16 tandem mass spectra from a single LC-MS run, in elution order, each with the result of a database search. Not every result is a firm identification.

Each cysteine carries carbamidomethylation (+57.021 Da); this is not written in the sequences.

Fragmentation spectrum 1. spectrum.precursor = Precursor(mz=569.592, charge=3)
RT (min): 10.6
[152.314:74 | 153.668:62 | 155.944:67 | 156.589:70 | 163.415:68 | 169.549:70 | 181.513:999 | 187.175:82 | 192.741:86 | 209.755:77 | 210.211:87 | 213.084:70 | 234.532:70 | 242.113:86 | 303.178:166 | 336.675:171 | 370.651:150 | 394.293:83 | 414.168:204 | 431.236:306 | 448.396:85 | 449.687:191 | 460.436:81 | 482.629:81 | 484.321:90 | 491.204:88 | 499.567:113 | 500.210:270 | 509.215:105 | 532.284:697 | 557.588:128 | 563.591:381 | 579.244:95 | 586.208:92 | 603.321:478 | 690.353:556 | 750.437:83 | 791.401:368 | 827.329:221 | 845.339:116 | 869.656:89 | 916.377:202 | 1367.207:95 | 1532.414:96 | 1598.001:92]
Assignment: SSHSTGSGGSATSATGAGAR 90%
Formula: C64H107N25O30 | Bond coverage: 8 of 19 | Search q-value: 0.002
Explained peaks:
y6 532.284
y8 690.353
y7 603.321
prec-18^3 563.591
y9 791.401
y5 431.236
b5 500.210
b10-18 827.329
b10-18^2 414.168
b11 916.377
b11-18^2 449.687
y8-18^2 336.675
y3 303.178
b9-18^2 370.651
b10 845.339
b12^2 509.215
b14-18^2 579.244

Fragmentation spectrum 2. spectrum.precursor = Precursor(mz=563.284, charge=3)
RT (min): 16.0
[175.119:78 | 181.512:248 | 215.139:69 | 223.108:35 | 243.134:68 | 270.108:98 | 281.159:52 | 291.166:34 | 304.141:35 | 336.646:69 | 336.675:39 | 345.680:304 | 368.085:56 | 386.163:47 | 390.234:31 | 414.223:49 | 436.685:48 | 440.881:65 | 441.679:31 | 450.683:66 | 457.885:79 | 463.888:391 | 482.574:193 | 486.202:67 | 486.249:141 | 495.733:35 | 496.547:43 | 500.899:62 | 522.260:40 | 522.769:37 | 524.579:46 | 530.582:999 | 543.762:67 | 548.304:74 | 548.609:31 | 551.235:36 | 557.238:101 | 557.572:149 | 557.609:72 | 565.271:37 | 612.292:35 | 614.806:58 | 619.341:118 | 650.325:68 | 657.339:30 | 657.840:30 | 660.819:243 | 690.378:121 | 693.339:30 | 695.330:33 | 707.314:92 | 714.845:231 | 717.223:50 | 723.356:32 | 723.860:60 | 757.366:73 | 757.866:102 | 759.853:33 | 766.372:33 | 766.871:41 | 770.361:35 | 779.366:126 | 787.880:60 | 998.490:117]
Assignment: LEEAVRGNEERTER 75%
Explained peaks:
y5^2 345.680
y12-17^2 714.845
y12^3 482.574
y13-17^2 779.366
b9 998.490
b13^2+i 757.866
y1 175.119
b13^2 757.366
prec-17^3 557.609
a2 215.139
y11-17^2 650.325
b2 243.134
y13^2 787.880
y10-17^2 614.806
y4^2 281.159
y5-18^2 336.675
y9-17^2 565.271
y8^2 495.733
y12^2 723.356

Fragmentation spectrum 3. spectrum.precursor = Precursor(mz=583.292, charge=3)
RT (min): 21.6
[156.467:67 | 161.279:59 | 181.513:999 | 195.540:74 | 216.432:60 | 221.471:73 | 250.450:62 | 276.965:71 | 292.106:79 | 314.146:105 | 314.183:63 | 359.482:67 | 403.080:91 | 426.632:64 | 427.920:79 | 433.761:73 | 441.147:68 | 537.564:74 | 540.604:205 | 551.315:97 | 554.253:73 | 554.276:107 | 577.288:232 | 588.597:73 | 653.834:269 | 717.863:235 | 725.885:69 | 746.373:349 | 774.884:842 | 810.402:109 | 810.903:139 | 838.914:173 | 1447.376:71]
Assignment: AGAGGGAGGRGDVSSTTELK 90%
Formula: C69H118N24O29 | Bond coverage: 6 of 19 | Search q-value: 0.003
Explained peaks:
y17^2 774.884
y16^2 746.373
y13^2 653.834
y15^2 717.863
prec-18^3 577.288
y18^3 540.604
y19^2 838.914
y18^2+i 810.903
y18^2 810.402
b5 314.146

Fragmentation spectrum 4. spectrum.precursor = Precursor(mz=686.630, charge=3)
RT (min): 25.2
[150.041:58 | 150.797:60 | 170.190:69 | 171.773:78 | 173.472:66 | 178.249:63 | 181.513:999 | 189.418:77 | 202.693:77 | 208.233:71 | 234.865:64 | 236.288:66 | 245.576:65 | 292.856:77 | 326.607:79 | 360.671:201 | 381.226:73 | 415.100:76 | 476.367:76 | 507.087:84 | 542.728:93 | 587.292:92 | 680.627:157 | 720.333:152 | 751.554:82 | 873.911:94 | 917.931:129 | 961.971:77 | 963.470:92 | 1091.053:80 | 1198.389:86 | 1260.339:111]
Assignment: no reliable match

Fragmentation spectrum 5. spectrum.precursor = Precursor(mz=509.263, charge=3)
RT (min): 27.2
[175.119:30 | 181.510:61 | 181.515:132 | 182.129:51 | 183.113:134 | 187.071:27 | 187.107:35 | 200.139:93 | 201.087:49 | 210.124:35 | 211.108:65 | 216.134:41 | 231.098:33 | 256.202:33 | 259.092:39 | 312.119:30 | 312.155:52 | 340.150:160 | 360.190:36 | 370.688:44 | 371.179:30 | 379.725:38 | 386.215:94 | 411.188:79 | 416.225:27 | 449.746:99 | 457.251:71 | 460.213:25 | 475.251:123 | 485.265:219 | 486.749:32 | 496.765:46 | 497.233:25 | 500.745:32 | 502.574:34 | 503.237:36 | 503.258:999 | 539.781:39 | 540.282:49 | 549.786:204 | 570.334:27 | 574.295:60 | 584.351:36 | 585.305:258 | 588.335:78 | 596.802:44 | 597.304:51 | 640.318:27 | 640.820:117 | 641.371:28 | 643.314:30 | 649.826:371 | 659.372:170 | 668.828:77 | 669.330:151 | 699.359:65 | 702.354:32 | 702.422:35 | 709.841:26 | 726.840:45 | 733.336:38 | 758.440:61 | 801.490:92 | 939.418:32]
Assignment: QVEAEAGRDLAGGPR 99%
Formula: C62H104N22O23 | Bond coverage: 10 of 14 | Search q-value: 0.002
Explained peaks:
prec-18^3 503.258
y13^2 649.826
y12^2 585.305
y10^2 485.265
y11^2 549.786
b3-17 340.150
y13-18^2 640.820
y9^2 449.746
y4 386.215
a2 200.139
b4-17 411.188
y5 457.251
b2-17 211.108
y14^2 699.359
EA internal 201.087
b2-18 210.124
b9-17 939.418
y1 175.119
y6 570.334

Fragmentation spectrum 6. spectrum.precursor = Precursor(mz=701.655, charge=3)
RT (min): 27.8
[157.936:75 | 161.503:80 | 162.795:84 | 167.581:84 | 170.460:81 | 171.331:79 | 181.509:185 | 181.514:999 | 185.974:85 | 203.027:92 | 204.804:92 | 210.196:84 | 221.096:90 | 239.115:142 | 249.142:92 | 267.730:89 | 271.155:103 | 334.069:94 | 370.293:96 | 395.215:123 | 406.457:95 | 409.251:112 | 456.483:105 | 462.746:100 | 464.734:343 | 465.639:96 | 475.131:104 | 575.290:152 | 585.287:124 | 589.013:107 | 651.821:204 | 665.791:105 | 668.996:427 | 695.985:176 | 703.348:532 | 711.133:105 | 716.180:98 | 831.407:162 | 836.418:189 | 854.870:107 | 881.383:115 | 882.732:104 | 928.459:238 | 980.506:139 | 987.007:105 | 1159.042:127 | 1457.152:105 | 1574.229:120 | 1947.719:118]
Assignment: unassigned

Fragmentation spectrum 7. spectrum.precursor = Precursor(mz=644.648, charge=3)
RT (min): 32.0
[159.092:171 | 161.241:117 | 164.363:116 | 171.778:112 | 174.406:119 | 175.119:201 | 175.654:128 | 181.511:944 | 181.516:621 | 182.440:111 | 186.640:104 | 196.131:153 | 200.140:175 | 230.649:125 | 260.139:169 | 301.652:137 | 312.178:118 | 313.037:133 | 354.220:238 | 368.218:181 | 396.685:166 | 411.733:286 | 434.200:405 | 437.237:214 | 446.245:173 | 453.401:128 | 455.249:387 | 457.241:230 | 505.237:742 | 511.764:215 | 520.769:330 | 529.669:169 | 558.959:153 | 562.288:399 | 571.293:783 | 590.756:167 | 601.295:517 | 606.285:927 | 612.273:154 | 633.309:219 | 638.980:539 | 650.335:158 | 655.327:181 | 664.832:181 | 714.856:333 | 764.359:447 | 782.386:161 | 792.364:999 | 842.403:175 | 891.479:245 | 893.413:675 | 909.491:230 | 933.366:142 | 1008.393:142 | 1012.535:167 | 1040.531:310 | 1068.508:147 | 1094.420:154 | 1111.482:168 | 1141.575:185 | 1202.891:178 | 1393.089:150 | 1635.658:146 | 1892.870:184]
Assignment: no peptide assigned
A peptide near this m/z would explain some peaks: IHRNTISSMTWTASGDR (3+), giving y1 175.119, y4 434.200, y5 505.237, y6 606.285, y7 792.364, y8 893.413, b8 909.491, b9 1040.531, y10 1111.482, b10 1141.575

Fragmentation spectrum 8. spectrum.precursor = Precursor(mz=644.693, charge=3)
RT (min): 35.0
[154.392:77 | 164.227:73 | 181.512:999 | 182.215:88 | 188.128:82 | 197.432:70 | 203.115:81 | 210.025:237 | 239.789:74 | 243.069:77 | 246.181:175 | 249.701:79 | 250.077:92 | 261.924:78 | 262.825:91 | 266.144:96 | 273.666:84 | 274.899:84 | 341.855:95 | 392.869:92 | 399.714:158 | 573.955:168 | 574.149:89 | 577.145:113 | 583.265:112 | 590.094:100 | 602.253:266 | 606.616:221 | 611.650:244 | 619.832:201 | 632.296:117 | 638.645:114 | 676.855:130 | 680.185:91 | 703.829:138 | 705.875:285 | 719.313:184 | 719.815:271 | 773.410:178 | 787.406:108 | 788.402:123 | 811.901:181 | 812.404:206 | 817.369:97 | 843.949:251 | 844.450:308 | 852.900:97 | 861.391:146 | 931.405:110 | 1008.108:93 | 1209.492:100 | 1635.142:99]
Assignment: IRRQEDATVVNQYIVK 75%
Explained peaks:
b14^2+i 844.450
b12^2 705.875
b14^2 843.949
y2 246.181
b6^2 399.714
b13^2 787.406

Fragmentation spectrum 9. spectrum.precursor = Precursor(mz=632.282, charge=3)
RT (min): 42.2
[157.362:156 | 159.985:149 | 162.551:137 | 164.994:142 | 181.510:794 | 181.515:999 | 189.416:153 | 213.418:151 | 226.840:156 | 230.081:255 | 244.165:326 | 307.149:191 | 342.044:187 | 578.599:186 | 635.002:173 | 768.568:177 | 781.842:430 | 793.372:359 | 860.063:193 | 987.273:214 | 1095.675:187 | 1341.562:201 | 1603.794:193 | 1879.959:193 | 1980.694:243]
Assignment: unknown

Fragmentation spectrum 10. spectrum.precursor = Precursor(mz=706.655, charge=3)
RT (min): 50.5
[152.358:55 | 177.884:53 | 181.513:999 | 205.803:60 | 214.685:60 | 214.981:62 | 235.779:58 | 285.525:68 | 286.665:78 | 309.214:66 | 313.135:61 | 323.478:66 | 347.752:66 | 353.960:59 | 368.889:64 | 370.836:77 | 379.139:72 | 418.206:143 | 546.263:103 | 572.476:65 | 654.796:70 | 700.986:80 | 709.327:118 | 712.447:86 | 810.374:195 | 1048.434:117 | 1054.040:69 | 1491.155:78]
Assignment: KGWGSGDASSDFLTYQGADR 90%
Formula: C91H132N26O33 | Bond coverage: 5 of 19 | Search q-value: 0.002
Explained peaks:
y7 810.374
y4 418.206
y6 709.327
b11 1048.434
y5 546.263
prec-17^3 700.986
b13^2 654.796

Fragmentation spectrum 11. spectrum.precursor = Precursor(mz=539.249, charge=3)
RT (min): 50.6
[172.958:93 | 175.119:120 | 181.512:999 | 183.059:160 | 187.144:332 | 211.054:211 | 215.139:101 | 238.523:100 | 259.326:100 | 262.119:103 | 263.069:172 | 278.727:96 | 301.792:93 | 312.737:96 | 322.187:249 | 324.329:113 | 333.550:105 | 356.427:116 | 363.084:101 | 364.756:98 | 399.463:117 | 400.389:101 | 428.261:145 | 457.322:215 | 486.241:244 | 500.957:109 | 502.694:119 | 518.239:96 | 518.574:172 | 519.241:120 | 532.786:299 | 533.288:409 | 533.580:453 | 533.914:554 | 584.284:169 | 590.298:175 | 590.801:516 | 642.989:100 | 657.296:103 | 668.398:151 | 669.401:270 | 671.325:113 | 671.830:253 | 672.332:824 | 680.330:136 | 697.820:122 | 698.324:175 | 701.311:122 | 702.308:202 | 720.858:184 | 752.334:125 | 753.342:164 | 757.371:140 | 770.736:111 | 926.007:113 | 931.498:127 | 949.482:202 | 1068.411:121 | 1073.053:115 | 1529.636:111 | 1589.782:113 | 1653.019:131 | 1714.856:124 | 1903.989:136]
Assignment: no confident match

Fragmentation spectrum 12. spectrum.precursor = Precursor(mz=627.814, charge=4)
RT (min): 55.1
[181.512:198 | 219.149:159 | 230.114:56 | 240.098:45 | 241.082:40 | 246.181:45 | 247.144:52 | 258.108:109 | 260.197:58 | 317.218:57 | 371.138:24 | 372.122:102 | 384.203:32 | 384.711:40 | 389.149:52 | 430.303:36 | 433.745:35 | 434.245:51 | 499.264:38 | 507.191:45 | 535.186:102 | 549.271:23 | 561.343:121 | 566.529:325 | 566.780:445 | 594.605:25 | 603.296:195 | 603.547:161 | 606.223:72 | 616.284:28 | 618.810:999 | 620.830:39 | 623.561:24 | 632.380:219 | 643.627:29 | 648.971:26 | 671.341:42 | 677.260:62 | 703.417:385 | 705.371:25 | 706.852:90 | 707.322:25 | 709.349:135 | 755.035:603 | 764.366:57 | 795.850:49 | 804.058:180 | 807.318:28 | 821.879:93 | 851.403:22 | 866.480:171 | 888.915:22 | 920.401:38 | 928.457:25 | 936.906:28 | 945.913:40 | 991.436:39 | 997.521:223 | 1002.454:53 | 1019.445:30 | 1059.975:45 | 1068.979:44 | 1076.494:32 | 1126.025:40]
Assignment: no peptide assigned

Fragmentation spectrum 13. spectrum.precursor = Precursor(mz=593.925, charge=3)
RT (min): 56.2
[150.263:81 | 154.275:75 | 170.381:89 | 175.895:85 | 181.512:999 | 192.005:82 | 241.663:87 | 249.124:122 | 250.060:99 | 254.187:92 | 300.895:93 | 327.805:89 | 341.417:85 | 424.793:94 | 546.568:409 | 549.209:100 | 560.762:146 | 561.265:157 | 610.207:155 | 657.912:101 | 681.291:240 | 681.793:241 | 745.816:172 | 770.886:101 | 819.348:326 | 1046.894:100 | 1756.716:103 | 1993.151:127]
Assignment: AAFECLDILHDCCR 90%
Formula: C73H114N22O24S3 | Bond coverage: 4 of 13 | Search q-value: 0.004
Explained peaks:
y12^3 546.568
y12^2 819.348
y10^2+i 681.793
y10^2 681.291
y11^2 745.816
y4 610.207

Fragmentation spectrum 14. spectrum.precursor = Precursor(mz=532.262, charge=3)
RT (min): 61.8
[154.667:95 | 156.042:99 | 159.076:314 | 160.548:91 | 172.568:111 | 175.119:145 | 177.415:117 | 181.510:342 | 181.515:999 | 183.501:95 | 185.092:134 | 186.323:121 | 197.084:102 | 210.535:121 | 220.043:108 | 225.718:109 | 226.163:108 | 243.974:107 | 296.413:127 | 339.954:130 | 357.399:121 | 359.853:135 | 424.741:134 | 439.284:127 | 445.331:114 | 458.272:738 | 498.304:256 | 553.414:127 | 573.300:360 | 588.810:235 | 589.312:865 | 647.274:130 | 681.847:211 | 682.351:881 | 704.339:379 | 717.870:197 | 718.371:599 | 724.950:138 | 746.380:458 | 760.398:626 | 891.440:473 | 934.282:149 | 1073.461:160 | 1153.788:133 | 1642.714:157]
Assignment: RVEIFDMMDPVSR 99%
Formula: C68H111N19O21S2 | Bond coverage: 6 of 12 | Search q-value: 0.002
Explained peaks:
y4 458.272
b6 760.398
b7 891.440
y6 704.339
y5 573.300
b4 498.304
y1 175.119

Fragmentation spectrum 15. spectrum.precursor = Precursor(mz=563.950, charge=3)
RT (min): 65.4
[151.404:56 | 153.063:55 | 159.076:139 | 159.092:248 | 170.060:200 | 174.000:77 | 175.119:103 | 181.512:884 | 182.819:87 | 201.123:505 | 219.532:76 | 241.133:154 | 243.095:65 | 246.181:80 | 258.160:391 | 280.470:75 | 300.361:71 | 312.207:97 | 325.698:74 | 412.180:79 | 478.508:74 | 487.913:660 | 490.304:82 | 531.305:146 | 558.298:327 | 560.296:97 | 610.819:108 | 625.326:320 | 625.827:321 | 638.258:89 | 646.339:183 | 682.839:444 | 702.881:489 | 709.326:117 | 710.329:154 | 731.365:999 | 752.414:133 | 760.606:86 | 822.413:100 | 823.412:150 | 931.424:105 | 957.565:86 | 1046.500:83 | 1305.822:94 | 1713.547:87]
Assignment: DIPDSVFRNDGLWR 90%
Formula: C75H112N22O23 | Bond coverage: 5 of 13 | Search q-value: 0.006
Explained peaks:
y12^2 731.365
y12^3 487.913
a2 201.123
y11^2 682.839
y10^2+i 625.827
y10^2 625.326
immonium W 159.092
y4 531.305
y1 175.119

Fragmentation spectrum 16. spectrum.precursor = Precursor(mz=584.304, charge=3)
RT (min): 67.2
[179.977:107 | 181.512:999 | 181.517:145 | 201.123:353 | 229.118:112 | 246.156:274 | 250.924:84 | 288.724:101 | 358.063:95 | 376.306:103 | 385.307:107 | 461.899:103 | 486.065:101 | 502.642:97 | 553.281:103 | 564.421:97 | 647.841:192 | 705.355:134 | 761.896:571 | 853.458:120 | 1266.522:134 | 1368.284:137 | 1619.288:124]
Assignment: DIIDTYVRDSIVDAR 90%
Formula: C75H123N21O27 | Bond coverage: 4 of 14 | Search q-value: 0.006
Explained peaks:
y13^2 761.896
a2 201.123
y2 246.156
y11^2 647.841
y12^2 705.355
b2 229.118

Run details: Sample species: Chlamydomonas reinhardtii. Conditions of this sample: strain: CC-4422 (dhc1b-3, mt+); genotype: dhc1b-3 temperature-sensitive dynein-2 heavy chain mutant; material: cilia; treatment: 34 °C for 10 hours, in situ DSSO cross-linking; medium: Tris-acetate-phosphate (TAP); extract: DSSO cross-linked peptides, size exclusion chromatography fraction; fraction: SEC B12. Proteolytic enzyme: trypsin. Instrument of acquisition: Orbitrap Eclipse.